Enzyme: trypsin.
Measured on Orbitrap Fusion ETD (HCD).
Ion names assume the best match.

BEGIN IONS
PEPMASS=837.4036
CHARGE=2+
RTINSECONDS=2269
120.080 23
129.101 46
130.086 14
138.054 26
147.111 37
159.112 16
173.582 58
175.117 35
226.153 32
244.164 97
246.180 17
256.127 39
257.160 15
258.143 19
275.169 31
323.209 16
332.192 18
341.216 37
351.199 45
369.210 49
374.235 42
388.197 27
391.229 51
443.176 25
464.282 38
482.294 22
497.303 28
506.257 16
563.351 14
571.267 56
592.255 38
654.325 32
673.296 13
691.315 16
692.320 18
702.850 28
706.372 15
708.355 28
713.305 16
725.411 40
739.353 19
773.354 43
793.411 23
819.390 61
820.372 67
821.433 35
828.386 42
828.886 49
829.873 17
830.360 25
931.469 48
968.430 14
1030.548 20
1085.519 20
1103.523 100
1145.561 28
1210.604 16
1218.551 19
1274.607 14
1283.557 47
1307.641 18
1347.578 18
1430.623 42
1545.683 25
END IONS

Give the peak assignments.
120.080 (immonium F); 129.101 (y1-H2O); 130.086 (y1-NH3); 147.111 (y1); 226.153 (b2); 244.164 (y2); 391.229 (y3); 443.176 (int. PTED); 506.257 (y4); 571.267 (b5); 706.372 (y6); 739.353 (b7); 773.354 (y14++); 828.386 (precursor-H2O++); 828.886 (precursor-NH3++); 968.430 (b9); 1085.519 (y10-H2O); 1103.523 (y10); 1218.551 (y11); 1283.557 (b12); 1347.578 (y12); 1430.623 (b13); 1545.683 (y14)

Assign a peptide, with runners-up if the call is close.
KPTEDPANDTVDFPK
Assignment confidence: 99%